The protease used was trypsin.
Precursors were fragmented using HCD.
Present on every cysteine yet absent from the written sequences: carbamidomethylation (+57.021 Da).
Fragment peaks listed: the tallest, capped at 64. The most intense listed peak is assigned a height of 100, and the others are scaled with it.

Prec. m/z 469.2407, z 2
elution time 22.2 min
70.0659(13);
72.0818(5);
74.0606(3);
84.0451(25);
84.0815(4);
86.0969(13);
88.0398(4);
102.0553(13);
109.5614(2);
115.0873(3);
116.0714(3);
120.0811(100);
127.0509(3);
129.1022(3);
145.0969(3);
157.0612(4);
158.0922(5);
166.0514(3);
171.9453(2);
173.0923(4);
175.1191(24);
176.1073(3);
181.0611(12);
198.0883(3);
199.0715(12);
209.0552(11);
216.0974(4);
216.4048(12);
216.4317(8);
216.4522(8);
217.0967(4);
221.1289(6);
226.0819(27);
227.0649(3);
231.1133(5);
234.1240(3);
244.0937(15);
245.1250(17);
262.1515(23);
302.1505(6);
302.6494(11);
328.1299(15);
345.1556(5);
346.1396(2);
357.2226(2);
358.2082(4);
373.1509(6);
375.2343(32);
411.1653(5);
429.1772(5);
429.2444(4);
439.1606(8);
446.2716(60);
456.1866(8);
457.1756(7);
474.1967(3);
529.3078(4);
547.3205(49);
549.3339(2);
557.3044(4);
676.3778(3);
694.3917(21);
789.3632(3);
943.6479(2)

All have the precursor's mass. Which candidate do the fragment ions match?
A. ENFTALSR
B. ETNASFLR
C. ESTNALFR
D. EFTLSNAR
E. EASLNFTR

Select A (ENFTALSR). Matched b and y fragment ions: 7 for A, 1 for B, 1 for C, 1 for D and 1 for E.

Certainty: secure, 99%
Explained peaks: 74.0606 is immonium T; 84.0451 is immonium E-18; 86.0969 is immonium L/I; 102.0553 is a1; 120.0811 is immonium F; 145.0969 is int. TA-28; 158.0922 is y1-17; 173.0923 is int. TA; 175.1191 is y1; 216.0974 is a2; 226.0819 is b2-18; 227.0649 is b2-17; 244.0937 is b2; 245.1250 is y2-17; 262.1515 is y2; 357.2226 is y3-18; 358.2082 is y3-17; 373.1509 is b3-18; 375.2343 is y3; 429.2444 is y4-17; 446.2716 is y4; 474.1967 is b4-18; 529.3078 is y5-18; 547.3205 is y5; 676.3778 is y6-18; 694.3917 is y6